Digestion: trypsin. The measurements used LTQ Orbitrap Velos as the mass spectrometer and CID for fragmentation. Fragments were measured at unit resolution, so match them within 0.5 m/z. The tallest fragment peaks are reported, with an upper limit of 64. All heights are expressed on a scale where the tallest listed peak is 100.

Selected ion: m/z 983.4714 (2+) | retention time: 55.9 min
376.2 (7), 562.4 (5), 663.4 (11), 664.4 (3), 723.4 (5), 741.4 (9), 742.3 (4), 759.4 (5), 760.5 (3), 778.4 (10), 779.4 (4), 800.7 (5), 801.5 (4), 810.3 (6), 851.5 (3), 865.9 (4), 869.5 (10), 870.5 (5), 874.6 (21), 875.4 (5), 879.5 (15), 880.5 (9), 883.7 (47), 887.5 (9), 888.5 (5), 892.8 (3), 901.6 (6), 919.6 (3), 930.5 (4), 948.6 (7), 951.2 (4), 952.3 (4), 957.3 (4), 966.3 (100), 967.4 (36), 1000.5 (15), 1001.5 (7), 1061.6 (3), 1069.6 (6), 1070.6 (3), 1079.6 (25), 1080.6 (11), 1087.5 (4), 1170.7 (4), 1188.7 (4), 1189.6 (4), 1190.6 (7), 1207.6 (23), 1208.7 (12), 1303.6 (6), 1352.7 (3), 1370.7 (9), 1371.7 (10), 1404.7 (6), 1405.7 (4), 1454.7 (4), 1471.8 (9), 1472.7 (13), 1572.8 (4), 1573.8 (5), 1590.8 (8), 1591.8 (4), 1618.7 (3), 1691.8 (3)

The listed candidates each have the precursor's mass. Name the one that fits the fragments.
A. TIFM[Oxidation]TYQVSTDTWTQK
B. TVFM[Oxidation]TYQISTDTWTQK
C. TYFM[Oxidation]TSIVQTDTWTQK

It is B, TVFM[Oxidation]TYQISTDTWTQK.

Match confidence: probable, 90%
Labelled peaks: 376.2 y3+, 562.4 y4+, 663.4 y5+, 778.4 y6+, 879.5 y7+, 966.3 y8+, 1079.6 y9+, 1207.6 y10+, 1370.7 y11+, 1471.8 y12+, 1618.7 y13+, 883.7 y14++, 759.4 b6+, 887.5 b7+, 1000.5 b8+, 1087.5 b9+, 1188.7 b10+, 1303.6 b11+, 1404.7 b12+, 1590.8 b13+, 1691.8 b14+, 948.6 y8-H2O+, 1061.6 y9-H2O+, 1190.6 y10-NH3+, 1352.7 y11-H2O+, 1454.7 y12-NH3+, 874.6 y14-H2O++, 741.4 b6-H2O+, 869.5 b7-H2O+, 1069.6 b9-H2O+, 1170.7 b10-H2O+, 1572.8 b13-H2O+, 1573.8 b13-NH3+, 664.4 y5+ iso1, 760.5 b6+ iso1, 779.4 y6+ iso1, 880.5 y7+ iso1, 888.5 b7+ iso1, 967.4 y8+ iso1, 1001.5 b8+ iso1, 1080.6 y9+ iso1, 1208.7 y10+ iso1, 1405.7 b12+ iso1, 1591.8 b13+ iso1